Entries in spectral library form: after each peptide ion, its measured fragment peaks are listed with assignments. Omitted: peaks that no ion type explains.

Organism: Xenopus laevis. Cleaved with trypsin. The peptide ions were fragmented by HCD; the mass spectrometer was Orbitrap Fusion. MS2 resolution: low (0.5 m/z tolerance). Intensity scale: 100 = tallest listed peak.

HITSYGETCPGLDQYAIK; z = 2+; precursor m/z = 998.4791
129.07 18 y(1)-18
136.10 11 immonium Y
147.06 17 y(1)
223.11 100 a(2)
251.11 94 b(2)
260.17 11 y(2)
331.26 10 y(3)
334.25 6 b(3)-18
352.19 16 b(3)
421.17 7 b(4)-18
439.17 7 b(4)
494.41 8 y(4)
574.22 10 a(5)
584.26 14 b(5)-18
622.32 20 y(5)
737.36 8 y(6)
770.42 8 b(7)-18
788.28 10 b(7)
833.55 15 b(15)^2+ or y(7)-17
889.28 9 b(8)
989.76 49 p-18^2+
992.31 24 b(9)
1004.54 30 y(9)
1005.46 20 y(9) isotope
1107.58 13 y(10)
1108.54 7 y(10) isotope
1208.58 10 y(11)
1209.68 7 y(11) isotope
1374.69 8 b(13)
1394.63 26 y(13)
1395.57 15 y(13) isotope
1502.67 12 b(14)
1557.75 16 y(14)
1644.72 9 y(15)
1745.76 35 y(16)
1746.79 32 y(16) isotope
Certainty: confident

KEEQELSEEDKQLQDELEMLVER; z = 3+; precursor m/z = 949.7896
175.07 38 y(1)
240.05 43 b(2)-18
258.08 31 b(2)
304.21 25 y(2)
369.09 25 b(3)-18
516.23 43 y(4)
644.35 25 b(5)
647.24 68 y(5)
648.25 22 y(5) isotope
737.53 72 b(12)^2+
757.29 43 b(6)
776.37 49 y(6)
794.05 65 b(13)^2+
816.05 44 y(13)^2+
844.44 35 b(7)
889.48 54 y(7)
890.44 29 y(7) isotope
915.59 46 b(15)^2+
938.27 65 y(15)^2+
1018.46 54 y(8)
1019.40 44 y(8) isotope
1045.93 37 y(17)^2+
1100.97 41 b(18)^2+
1102.29 58 b(9) or y(18)^2+
1133.49 100 y(9)
1134.48 76 y(9) isotope
1167.23 51 y(19)^2+
1217.42 66 b(10)
1261.52 92 y(10)
1262.53 81 y(10) isotope
1295.84 58 y(21)^2+
1345.64 29 b(11)
1360.58 72 y(22)^2+
1374.60 86 y(11)
1375.63 79 y(11) isotope
1502.74 30 y(12)
1503.66 23 y(12) isotope
Certainty: confident

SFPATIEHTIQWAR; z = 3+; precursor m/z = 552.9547
207.15 100 a(2)
235.13 17 b(2)
432.18 13 y(3)
447.38 10 y(7)-18^2+
456.33 16 y(7)^2+
475.01 36 y(12)^3+
560.17 23 y(4)
561.35 10 y(4) isotope
627.79 21 y(10)^2+
654.45 27 y(11)-18^2+
663.50 38 y(11)^2+
673.35 15 y(5)
703.05 13 y(12)-18^2+
712.06 32 y(12)^2+
774.38 28 y(6)
775.37 17 y(6) isotope
894.52 6 y(7)-17
911.41 25 y(7)
912.47 17 y(7) isotope
1022.46 4 y(8)-18
1023.50 5 y(8)-17
1040.55 19 y(8)
1153.65 3 y(9)
1254.65 6 y(10)
1255.65 4 y(10) isotope
1325.68 4 y(11)
1326.65 3 y(11) isotope
Certainty: confident

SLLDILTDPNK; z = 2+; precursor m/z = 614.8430
129.14 57 y(1)-18
173.10 98 a(2)
201.12 100 b(2)
314.18 29 b(3)
341.10 19 y(3)-17
358.11 86 y(3)
429.10 31 b(4)
473.13 16 y(4)
542.42 27 b(5)
574.11 67 y(5)
575.20 24 y(5) isotope
687.38 70 y(6)
688.23 29 y(6) isotope
800.37 23 y(7)
915.35 56 y(8)
916.39 24 y(8) isotope
1028.58 31 y(9)
Certainty: confident

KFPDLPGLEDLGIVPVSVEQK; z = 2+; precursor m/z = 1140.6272
129.09 40 y(1)-18
147.11 15 y(1)
258.16 21 b(2)-18 or y(2)-17
275.22 18 y(2)
386.18 19 y(3)-18
404.32 14 y(3)
488.09 22 b(4)
573.29 12 a(5) or y(5)-17
590.29 26 y(5)
601.47 44 b(5)
602.28 13 b(5) isotope
786.39 100 y(7)
787.46 41 y(7) isotope
840.52 25 a(8) or y(16)^2+
885.49 37 y(8)
886.57 15 y(8) isotope
897.27 16 y(17)^2+
997.49 13 b(9)
998.61 14 y(9)
1055.62 14 y(10)
1112.60 13 b(10)
1168.61 17 y(11)
1283.69 20 y(12)
1494.78 32 b(14)
1495.76 33 b(14) isotope
1679.86 28 y(16)
1680.77 22 y(16) isotope
Certainty: confident